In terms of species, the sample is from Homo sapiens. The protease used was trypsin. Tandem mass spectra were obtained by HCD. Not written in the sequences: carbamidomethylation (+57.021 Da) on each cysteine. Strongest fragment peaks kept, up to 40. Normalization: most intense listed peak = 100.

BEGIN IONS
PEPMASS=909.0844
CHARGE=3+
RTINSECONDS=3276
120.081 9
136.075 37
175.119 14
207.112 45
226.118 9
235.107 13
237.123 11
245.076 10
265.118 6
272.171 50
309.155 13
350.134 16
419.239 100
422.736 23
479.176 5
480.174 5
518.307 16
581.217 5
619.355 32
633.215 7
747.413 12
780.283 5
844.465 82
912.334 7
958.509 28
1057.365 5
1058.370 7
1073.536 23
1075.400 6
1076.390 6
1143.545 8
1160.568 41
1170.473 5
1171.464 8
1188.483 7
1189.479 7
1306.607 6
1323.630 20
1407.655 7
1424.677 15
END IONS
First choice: SFDENGFDYLLTYSDNPQTVFPR - high, 99%
Calculated mass: 2724.2344 Da
Precursor mass error: -1.1 ppm
Share of listed intensity explained: 96%
Bond coverage: 18 of 22
Protein: StAR-related lipid transfer protein 7, mitochondrial (STARD7, Q9NQZ5)
Protein positions: 278-300
Species: Homo sapiens
Ion assignments: immonium F (120.081); immonium Y (136.075); y1 (175.119); a2 (207.112); int. PQ (226.118); b2 (235.107); int. TY-CO (237.123); int. DE (245.076); int. TY (265.118); y2 (272.171); b3 (350.134); y3 (419.239); y7²⁺ (422.736); b4 (479.176); int. YSDN (480.174); y4 (518.307); y5 (619.355); b6-NH3 (633.215); y6 (747.413); b7-NH3 (780.283); y7 (844.465); b8 (912.334); y8 (958.509); b9-NH3 (1058.370); y9 (1073.536); b9 (1075.400); y10-NH3 (1143.545); y10 (1160.568); b10-H2O (1170.473); b10-NH3 (1171.464); b10 (1188.483); b10 13C (1189.479); y11-NH3 (1306.607); y11 (1323.630); y12-NH3 (1407.655); y12 (1424.677)